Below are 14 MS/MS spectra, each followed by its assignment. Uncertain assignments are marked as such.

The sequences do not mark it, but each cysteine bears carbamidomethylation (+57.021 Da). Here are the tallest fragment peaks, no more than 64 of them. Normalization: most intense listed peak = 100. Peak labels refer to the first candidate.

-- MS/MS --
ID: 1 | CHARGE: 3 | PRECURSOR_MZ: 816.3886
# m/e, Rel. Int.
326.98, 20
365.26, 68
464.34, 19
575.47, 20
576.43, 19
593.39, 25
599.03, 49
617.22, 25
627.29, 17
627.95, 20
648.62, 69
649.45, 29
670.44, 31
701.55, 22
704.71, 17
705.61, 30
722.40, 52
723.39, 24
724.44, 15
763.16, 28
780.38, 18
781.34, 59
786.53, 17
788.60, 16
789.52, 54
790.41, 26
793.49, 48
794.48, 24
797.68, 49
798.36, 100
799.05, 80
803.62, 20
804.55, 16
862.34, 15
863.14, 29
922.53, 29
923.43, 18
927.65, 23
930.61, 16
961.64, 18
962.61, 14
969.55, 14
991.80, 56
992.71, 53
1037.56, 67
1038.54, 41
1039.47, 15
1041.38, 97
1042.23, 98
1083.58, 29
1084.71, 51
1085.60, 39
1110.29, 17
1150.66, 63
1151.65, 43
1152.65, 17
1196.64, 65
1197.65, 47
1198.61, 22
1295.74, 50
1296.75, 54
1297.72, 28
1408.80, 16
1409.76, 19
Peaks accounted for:
365.26  y3+
464.34  y4+
593.39  y5+
705.61  b12++
722.40  y6+
723.39  y6+ iso1
763.16  b13++
793.49  y7+
794.48  y7+ iso1
863.14  b15++
922.53  y8+
923.43  y8+ iso1
927.65  b16++
969.55  b8+
1037.56  y9+
1038.54  y9+ iso1
1041.38  b18++
1084.71  b9+
1085.60  b9+ iso1
1150.66  y10+ or b20++
1296.75  b11+
1297.72  b11+ iso1
1409.76  b12+
Candidates, best first:
#1 IIGFDEYMN(+0.98)LVLDEAEEVSMK via the M+1 peak (prob. 65%)
#2 IIGFDEYMNLVLDEAEEVSMK via the M+2 peak (prob. 25%)
Deamidation and a 13C precursor both add about 1 Da.
Protein match: Small nuclear ribonucleoprotein E (CHLRE_08g385200v5, A8IYZ2) | Position in protein: 42-62 | Precursor neutral mass: 2446.144 Da (M+1 peak)

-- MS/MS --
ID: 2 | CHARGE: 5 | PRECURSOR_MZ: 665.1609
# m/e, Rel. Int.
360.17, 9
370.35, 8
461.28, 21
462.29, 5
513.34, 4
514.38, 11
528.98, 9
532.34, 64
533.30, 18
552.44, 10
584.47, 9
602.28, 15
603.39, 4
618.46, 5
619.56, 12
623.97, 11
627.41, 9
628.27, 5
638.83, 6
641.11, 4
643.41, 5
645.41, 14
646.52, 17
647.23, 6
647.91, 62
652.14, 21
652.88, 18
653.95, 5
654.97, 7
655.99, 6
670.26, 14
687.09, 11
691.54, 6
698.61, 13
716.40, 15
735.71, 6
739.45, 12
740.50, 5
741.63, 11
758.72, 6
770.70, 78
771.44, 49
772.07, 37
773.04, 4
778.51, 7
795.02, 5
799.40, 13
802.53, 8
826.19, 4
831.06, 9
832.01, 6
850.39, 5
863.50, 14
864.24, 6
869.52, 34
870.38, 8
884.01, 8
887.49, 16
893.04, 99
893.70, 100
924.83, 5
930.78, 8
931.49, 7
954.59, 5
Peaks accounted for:
360.17  y3+
461.28  y4+
462.29  y4+ iso1
513.34  b5-H2O+
514.38  y5-H2O+ or b5-NH3+
532.34  y5+
533.30  y5+ iso1
627.41  y6-H2O+ or b6-NH3+
645.41  y6+
716.40  y7+
739.45  b7-H2O+
863.50  b17++
869.52  y17++
893.04  b26+++
Candidates, best first:
#1 KDTGEILGVHIIGLHAADLIHEASNAIATGQR via the M+1 peak (prob. 98%)
Calculated mass: 3319.7637 Da | Explained intensity: 32% | Protein match: Dihydrolipoyl dehydrogenase (CHLRE_01g016514v5, A0A2K3E5S1) | Position in protein: 503-534 | Precursor neutral mass: 3320.768 Da (M+1 peak) | Order taken from the database: K1-H15, D18-N25, G30-R32

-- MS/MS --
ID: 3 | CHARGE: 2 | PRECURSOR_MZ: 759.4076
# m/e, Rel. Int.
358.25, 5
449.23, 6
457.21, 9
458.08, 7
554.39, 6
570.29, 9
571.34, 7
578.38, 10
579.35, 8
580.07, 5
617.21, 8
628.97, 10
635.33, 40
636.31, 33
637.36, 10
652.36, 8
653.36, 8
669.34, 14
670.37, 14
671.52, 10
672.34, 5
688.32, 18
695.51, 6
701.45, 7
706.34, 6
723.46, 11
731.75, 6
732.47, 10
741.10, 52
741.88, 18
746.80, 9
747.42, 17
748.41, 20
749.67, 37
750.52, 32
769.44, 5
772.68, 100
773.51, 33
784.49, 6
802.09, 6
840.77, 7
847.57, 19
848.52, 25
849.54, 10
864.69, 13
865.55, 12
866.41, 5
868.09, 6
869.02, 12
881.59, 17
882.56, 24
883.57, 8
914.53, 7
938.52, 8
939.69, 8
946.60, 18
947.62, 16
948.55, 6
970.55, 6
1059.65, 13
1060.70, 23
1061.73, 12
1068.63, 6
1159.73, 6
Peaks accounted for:
358.25  b3+
449.23  y5+
457.21  b4+
570.29  b5+
578.38  y6+
580.07  y12++
635.33  y7+
652.36  b6-NH3+
669.34  b6+
748.41  y8+
749.67  precursor-H2O++
847.57  y9+
881.59  b8+
938.52  b9+
946.60  y10+
1059.65  y11+
Candidates, best first:
#1 DNQVLVVIGETGSGK via the M+2 peak (prob. 90%)
#2 DN(+0.98)QVLVVIGETGSGK via the M+1 peak (prob. 5%)
Deamidation and a 13C precursor both add about 1 Da.
Calculated mass: 1514.7940 Da | Explained intensity: 26% | Protein match: DEAH-box nuclear pre-mRNA splicing factor (CHLRE_08g358563v5, A0A2K3DG81) | Position in protein: 550-564 | Precursor neutral mass: 1516.801 Da (M+2 peak) | Order taken from the database: D1-Q3, T11-K15

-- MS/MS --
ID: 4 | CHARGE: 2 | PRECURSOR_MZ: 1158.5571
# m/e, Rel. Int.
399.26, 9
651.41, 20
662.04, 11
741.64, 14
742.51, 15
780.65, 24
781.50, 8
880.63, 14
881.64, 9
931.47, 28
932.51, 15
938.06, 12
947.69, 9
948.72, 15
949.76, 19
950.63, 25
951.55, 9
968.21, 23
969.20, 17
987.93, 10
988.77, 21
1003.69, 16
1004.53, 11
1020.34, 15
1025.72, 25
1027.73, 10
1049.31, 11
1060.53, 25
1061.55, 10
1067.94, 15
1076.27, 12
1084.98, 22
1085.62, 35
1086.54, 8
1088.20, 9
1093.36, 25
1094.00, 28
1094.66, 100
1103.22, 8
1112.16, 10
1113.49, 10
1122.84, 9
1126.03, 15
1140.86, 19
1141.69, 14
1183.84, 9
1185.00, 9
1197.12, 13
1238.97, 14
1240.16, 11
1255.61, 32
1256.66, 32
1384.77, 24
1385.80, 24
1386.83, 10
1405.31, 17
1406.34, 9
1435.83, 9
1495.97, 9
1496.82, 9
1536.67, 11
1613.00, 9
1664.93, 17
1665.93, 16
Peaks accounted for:
651.41  y5+
880.63  y7+
881.64  y7+ iso1
931.47  b8+
932.51  b8+ iso1
1003.69  b17++
1025.72  y17++
1060.53  b9+
1061.55  b9+ iso1
1255.61  y10+
1384.77  y11+
1385.80  y11+ iso1
1435.83  b12+
1536.67  b13+
1664.93  b14+
1665.93  b14+ iso1
Candidates, best first:
#1 KHGHNEIDEPMFTQPLMYK via the M+1 peak (prob. 99%)
Calculated mass: 2314.0875 Da | Explained intensity: 27% | Protein match: 2-oxoglutarate dehydrogenase, mitochondrial (CHLRE_12g537200v5, A0A2K3D581) | Position in protein: 507-525 | Precursor neutral mass: 2315.100 Da (M+1 peak) | Order taken from the database: K1-H2, G3-D8, P10-F12, P15-M17, Y18-K19

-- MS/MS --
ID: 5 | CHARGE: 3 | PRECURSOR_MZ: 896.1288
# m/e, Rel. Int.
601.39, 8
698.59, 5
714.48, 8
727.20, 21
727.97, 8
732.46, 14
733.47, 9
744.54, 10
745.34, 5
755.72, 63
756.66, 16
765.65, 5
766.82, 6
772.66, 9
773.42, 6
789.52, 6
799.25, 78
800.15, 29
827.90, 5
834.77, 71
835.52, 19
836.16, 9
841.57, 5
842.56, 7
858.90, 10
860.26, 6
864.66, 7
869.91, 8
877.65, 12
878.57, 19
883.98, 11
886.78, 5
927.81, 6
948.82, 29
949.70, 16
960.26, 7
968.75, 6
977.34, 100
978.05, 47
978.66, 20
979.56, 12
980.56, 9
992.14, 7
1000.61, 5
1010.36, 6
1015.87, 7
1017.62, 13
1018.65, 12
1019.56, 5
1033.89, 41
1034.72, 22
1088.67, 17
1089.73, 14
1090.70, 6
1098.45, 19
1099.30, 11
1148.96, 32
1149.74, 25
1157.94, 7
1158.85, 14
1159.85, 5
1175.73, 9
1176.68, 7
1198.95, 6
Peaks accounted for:
601.39  b6-H2O+
698.59  y16++
714.48  b7-H2O+
727.20  y17++
732.46  b7+
733.47  b7+ iso1
755.72  y18++
789.52  b8+
799.25  y19++
834.77  y20++
948.82  y22++
977.34  y23++
1017.62  b10+
1033.89  y24++
1088.67  b11+
1089.73  b11+ iso1
1098.45  y25++
1148.96  y26++
1175.73  b12+
1176.68  b12+ iso1
Candidates, best first:
#1 AAFVTELGDLASGGATTAAAAAAAAQHAAK via the M+2 peak (prob. 85%)
#2 something else (prob. 15%)
Calculated mass: 2683.3566 Da | Explained intensity: 54% | Protein match: Uncharacterized protein (CHLRE_10g455700v5, A0A2K3DBH7) | Position in protein: 836-865 | Precursor neutral mass: 2685.365 Da (M+2 peak) | Order taken from the database: A1-V4, D9-L10, A15-K30

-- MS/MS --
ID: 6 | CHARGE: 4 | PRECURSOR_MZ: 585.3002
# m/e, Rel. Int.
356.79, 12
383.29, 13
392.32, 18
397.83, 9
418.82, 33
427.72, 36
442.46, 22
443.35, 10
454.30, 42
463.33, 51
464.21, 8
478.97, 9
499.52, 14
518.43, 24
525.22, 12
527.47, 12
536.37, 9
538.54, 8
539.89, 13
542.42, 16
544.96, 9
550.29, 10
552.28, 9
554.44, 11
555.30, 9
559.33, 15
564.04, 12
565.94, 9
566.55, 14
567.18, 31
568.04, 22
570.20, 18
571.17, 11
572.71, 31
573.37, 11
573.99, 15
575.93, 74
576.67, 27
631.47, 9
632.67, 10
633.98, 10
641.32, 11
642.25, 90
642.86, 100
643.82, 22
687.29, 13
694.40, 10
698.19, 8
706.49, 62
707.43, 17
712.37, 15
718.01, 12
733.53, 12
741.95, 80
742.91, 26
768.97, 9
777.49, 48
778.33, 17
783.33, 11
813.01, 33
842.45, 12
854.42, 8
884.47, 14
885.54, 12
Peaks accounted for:
418.82  b11-H2O++
427.72  b11++
454.30  b12-H2O++
463.33  b12++
527.47  b13++
552.28  b7-H2O+
559.33  y4+
570.20  b7+
575.93  b14++
641.32  b8+
687.29  y5+
694.40  b9-H2O+
706.49  y11++
712.37  b9+
741.95  y12++
777.49  y13++
783.33  b10+
813.01  y14++
854.42  b11+
Candidates, best first:
#1 LATAAAAAAAAAQPDQQQQQQQR via the M+2 peak (prob. 99%)
Calculated mass: 2335.1629 Da | Explained intensity: 42% | Protein match: Nucleoporin Nup133/Nup155-like N-terminal domain-containing protein (CHLRE_12g521750v5, A0A2K3D472) | Position in protein: 900-922 | Precursor neutral mass: 2337.172 Da (M+2 peak) | Order taken from the database: L1-A7, D15-Q18, Q20-R23

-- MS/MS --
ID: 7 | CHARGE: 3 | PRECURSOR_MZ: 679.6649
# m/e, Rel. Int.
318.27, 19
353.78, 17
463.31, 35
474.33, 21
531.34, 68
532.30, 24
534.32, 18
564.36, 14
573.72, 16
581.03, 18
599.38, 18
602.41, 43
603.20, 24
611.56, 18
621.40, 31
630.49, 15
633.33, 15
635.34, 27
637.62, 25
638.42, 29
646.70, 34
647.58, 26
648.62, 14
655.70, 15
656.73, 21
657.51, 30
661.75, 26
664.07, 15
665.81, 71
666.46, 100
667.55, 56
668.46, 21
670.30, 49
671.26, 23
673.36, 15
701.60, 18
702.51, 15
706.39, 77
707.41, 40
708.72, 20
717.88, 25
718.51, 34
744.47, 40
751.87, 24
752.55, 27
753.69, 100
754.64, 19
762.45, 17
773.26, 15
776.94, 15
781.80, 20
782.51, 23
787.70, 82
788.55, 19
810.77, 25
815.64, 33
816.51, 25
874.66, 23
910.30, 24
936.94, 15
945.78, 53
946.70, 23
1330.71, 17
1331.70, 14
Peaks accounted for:
318.27  b8++
353.78  b9++
463.31  y5+
474.33  y11++
531.34  y13++
534.32  y6+
564.36  b7+
573.72  b15++
602.41  b16++
633.33  y7+
635.34  b8+
665.81  y16++
673.36  precursor-H2O+++
701.60  y17++
706.39  b9+
707.41  b9+ iso1
751.87  b19++
762.45  y8+
787.70  b20++
945.78  b24++
1330.71  y16+
1331.70  y16+ iso1
Candidates, best first:
#1 HAAAAAAAAPGDGGGGAEVAGSATK via the M+1 peak (prob. 99%)
Calculated mass: 2034.9719 Da | Explained intensity: 38% | Protein match: Cyclin-like domain-containing protein (CHLRE_14g632783v5, A0A2K3CYT7) | Position in protein: 39-63 | Precursor neutral mass: 2035.973 Da (M+1 peak) | Order taken from the database: H1-A7, P10-D12, G21-T24

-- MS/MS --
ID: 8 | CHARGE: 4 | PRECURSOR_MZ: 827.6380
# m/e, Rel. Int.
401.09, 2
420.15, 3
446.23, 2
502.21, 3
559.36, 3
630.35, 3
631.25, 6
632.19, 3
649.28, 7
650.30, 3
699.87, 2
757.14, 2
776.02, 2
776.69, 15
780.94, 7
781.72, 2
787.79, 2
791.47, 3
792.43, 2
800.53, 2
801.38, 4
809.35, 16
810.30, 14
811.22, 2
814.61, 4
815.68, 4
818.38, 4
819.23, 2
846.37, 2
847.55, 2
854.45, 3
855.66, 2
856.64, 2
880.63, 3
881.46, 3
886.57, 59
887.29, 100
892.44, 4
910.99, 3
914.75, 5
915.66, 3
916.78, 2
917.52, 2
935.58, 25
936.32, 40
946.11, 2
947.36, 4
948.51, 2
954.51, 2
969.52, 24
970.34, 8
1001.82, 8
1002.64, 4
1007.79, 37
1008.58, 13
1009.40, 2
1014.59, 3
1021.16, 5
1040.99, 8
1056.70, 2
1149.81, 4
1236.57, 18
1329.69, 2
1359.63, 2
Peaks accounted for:
401.09  b4+
446.23  y4+
502.21  b5+
559.36  y5+
630.35  y6+
649.28  b6+
650.30  b6+ iso1
846.37  y8+
886.57  y23+++
935.58  y24+++
947.36  y9+
948.51  y9+ iso1
969.52  y25+++
1007.79  y26+++
Candidates, best first:
#1 ADVDTFPCCVHLASWEKENVTSEALEAAR via the M+2 peak (prob. 95%)
Calculated mass: 3304.5129 Da | Explained intensity: 33% | Protein match: Uncharacterized protein (CHLRE_09g388200v5, A8IZK3) | Position in protein: 41-69 | Precursor neutral mass: 3306.523 Da (M+2 peak) | Order taken from the database: A1-V3, P7-V20, S22-E23, E26-R29

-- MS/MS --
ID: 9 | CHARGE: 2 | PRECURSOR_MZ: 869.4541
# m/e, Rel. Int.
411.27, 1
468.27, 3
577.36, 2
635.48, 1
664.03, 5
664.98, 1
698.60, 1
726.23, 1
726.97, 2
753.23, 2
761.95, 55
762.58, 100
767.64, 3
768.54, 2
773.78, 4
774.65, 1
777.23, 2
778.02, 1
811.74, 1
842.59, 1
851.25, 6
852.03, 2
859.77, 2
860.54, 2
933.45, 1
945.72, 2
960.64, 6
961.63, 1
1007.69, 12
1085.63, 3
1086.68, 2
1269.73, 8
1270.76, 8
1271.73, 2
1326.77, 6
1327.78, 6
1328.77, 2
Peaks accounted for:
468.27  b5+
664.03  y16++
761.95  y18++
1085.63  y13+
1086.68  y13+ iso1
1269.73  y15+
1270.76  y15+ iso1
1326.77  y16+
Candidates, best first:
#1 DVPVGPSPAAMAAAAAAAAK via the M+1 peak (prob. 80%)
#2 something else (prob. 20%)
Precursor neutral mass: 1736.894 Da (M+1 peak)

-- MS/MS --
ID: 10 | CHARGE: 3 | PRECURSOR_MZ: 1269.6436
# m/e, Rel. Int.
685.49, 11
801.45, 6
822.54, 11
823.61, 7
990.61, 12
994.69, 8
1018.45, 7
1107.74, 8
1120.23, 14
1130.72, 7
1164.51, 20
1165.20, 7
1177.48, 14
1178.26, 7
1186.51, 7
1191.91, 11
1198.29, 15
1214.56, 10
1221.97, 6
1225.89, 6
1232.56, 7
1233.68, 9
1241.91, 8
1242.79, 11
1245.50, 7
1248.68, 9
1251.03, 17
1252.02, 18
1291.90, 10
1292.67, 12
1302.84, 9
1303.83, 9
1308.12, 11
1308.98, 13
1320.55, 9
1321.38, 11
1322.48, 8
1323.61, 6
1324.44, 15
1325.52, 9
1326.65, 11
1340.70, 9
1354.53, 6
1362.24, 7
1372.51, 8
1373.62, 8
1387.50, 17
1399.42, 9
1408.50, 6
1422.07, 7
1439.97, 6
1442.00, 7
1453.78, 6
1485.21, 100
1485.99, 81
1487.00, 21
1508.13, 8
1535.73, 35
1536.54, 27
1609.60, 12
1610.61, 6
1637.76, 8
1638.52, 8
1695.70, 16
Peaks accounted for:
685.49  y6+
822.54  y7+
823.61  y7+ iso1
990.61  y26+++
994.69  y9+
1107.74  y10+
1120.23  y20++
1177.48  y21++
1302.84  y12-NH3+
1303.83  y12-NH3+ iso1
1308.98  y23++
1340.70  b24-H2O++
1485.21  y26++
1535.73  y27++
1609.60  y28++ or b29++
1637.76  y29++
Candidates, best first:
#1 LTTTNGFTPQQVYDTLCSQ(+0.98)TVELVLTAHPTQALR via the M+2 peak (prob. 55%)
#2 LTTTNGFTPQQ(+0.98)VYDTLCSQTVELVLTAHPTQALR via the M+2 peak (prob. 5%)
#3 LTTTNGFTPQ(+0.98)QVYDTLCSQTVELVLTAHPTQALR via the M+2 peak (prob. 5%)
#4 something else (prob. 35%)
Precursor neutral mass: 3805.909 Da (M+2 peak)

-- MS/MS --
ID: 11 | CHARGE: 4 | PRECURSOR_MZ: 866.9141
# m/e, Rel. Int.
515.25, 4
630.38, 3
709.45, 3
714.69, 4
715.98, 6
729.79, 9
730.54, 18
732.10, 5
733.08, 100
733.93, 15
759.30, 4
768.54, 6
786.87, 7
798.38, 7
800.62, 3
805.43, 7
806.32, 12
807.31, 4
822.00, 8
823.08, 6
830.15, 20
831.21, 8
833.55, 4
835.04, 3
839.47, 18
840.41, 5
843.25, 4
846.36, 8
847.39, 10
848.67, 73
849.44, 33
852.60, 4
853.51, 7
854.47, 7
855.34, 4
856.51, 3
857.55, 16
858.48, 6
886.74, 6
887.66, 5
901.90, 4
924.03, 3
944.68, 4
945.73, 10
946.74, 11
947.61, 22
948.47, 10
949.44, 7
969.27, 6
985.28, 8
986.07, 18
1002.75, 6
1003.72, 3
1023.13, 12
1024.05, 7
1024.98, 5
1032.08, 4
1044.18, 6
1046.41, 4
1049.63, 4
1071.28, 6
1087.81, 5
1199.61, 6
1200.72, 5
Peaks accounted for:
729.79  b12++
759.30  y7+
805.43  b7+
806.32  b20+++
822.00  b14++
839.47  b21+++
846.36  y8+
947.61  y9+
948.47  y9+ iso1
1023.13  b17++
Candidates, best first:
#1 RADVDTFPCCVHLASWEKENVTSEALEAAR via the M+3 peak (prob. 98%)
Calculated mass: 3460.6140 Da | Explained intensity: 17% | Protein match: Uncharacterized protein (CHLRE_09g388200v5, A8IZK3) | Position in protein: 40-69 | Precursor neutral mass: 3463.627 Da (M+3 peak) | Order taken from the database: R1-F7, P8-H12, L13-A14, S15-E17, K18-N20, E24-R30

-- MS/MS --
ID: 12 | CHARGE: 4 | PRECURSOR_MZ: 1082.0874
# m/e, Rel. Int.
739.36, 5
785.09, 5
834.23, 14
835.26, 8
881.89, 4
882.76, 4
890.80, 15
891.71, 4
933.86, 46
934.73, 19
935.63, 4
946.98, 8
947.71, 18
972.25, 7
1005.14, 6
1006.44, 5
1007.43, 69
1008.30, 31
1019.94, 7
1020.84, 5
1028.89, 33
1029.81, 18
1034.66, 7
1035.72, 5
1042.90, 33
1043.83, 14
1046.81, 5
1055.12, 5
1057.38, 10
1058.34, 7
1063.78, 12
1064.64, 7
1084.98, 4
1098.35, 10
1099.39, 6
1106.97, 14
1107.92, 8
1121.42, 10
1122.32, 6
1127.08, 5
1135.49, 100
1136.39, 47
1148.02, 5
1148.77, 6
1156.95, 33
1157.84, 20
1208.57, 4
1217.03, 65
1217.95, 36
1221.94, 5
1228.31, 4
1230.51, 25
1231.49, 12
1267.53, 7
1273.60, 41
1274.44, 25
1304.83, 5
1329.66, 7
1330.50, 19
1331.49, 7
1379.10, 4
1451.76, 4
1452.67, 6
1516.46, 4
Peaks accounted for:
739.36  b7+
834.23  b15++
890.80  b16++
933.86  y17++
947.71  b17++
1007.43  y18++
1028.89  b18++
1034.66  b10+
1035.72  b10+ iso1
1042.90  y19++
1057.38  b19++
1106.97  y20++
1121.42  b20++
1135.49  y21++
1156.95  b21++
1217.03  y22++
1230.51  b22++
1273.60  y23++
1329.66  y24++
1451.76  y26++
1516.46  y27++
Candidates, best first:
#1 AAIRDPDPVVFLEN(+0.98)EILYGQAFPVTPQVLDKDFVLPIGK (prob. 35%)
#2 AAIRDPDPVVFLENEILYGQAFPVTPQVLDKDFVLPIGK via the M+1 peak (prob. 30%)
#3 AAIRDPDPVVFLENEILYGQ(+0.98)AFPVTPQVLDKDFVLPIGK (prob. 20%)
#4 AAIRDPDPVVFLENEILYGQAFPVTPQ(+0.98)VLDKDFVLPIGK (prob. 5%)
Deamidation and a 13C precursor both add about 1 Da.
Protein match: Pyruvate dehydrogenase E1 component subunit beta (CHLRE_16g677026v5, A8JBC6) | Position in protein: 186-224 | Precursor neutral mass: 4324.320 Da

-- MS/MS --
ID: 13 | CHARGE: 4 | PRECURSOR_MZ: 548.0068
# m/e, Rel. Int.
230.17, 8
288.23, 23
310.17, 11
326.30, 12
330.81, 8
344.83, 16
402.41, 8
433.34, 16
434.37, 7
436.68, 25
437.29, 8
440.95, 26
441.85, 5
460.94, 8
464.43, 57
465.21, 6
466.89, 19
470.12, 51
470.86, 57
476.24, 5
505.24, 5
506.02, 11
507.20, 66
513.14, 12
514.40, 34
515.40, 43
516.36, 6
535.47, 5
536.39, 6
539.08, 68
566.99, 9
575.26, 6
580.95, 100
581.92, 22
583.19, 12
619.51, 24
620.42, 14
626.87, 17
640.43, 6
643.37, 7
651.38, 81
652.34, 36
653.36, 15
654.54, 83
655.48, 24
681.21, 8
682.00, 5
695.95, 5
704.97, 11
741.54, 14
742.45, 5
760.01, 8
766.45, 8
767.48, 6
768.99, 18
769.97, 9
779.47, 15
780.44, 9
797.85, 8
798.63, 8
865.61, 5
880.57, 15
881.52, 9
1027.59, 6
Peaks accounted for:
288.23  b5++
310.17  y2+
326.30  y5++
344.83  b6++
402.41  b7++
436.68  b11+++
466.89  b8++
513.14  b13+++
514.40  y8++
515.40  b9++
536.39  y4-H2O+
575.26  b5+
580.95  b10++
583.19  b15+++
619.51  y10-H2O++
626.87  b16+++
651.38  y5+
652.34  y5+ iso1
654.54  b11++
695.95  b12-H2O++
704.97  b12++
741.54  y12-H2O++
760.01  b13-H2O++
768.99  b13++
779.47  y6+
780.44  y6+ iso1
880.57  y7+
881.52  y7+ iso1
1027.59  y8+
Candidates, best first:
#1 HGHNEIDEPMFTQPLMYK via the M+2 peak (prob. 99%)
Calculated mass: 2185.9925 Da | Explained intensity: 54% | Protein match: 2-oxoglutarate dehydrogenase, mitochondrial (CHLRE_12g537200v5, A0A2K3D581) | Position in protein: 508-525 | Precursor neutral mass: 2187.998 Da (M+2 peak) | Order taken from the database: H1-E5, P14-L15, Y17-K18

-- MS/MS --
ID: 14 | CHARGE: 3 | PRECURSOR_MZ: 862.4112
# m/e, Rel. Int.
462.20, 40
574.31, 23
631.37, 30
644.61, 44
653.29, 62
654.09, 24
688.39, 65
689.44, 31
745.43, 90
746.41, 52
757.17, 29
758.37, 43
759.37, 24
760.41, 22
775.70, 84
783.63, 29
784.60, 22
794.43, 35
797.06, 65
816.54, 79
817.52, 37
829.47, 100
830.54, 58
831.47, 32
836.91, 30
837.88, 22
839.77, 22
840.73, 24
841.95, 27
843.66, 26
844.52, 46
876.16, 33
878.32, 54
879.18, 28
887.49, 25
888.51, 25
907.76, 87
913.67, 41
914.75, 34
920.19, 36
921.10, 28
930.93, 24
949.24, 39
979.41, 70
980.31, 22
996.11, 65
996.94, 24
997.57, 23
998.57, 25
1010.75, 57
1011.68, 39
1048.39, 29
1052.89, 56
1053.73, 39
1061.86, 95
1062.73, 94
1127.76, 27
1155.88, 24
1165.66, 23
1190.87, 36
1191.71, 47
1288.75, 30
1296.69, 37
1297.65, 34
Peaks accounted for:
462.20  b5+
574.31  y8+
631.37  y9+
644.61  y17++
688.39  y10+
689.44  y10+ iso1
745.43  y11+
746.41  y11+ iso1
758.37  b9+
759.37  b9+ iso1
816.54  y12+
817.52  y12+ iso1
829.47  b10+ or y21++
878.32  y22++
887.49  y13+
913.67  y23++
920.19  b21++
949.24  y24++
997.57  b12+
1061.86  y27++
1165.66  b14+
1190.87  b30++
1296.69  b15+
1297.65  b15+ iso1
Candidates, best first:
#1 GMAAMPGAAAPAPAMPTTTAAGGGGGGAGAGK via the M+2 peak (prob. 90%)
Calculated mass: 2582.2040 Da | Explained intensity: 41% | Protein match: BZIP domain-containing protein (CHLRE_16g653300v5, A0A2K3CSZ7) | Position in protein: 240-271 | Precursor neutral mass: 2584.212 Da (M+2 peak) | Order taken from the database: G1-M5, P6-A8, P11-A12, P13-A14, P16-T19, G25-A30, G31-K32

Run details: Species of origin: Chlamydomonas reinhardtii. Native lysis (liquid N2 grinding, freeze-thaw, NP40 buffer, sonication) or CelLytic PN nuclear extraction; SEC (BioSep-SEC-s4000) or mixed-bed ion exchange (PolyWAX-PolyWAX-PolyCAT); trypsin digestion (SP3 or in solution); C18 desalting; 75 min topspeed CID LC-MS/MS on Orbitrap Fusion or Fusion Lumos. The proteins were cleaved with trypsin. Low-resolution MS/MS; allow 0.5 m/z on fragment masses.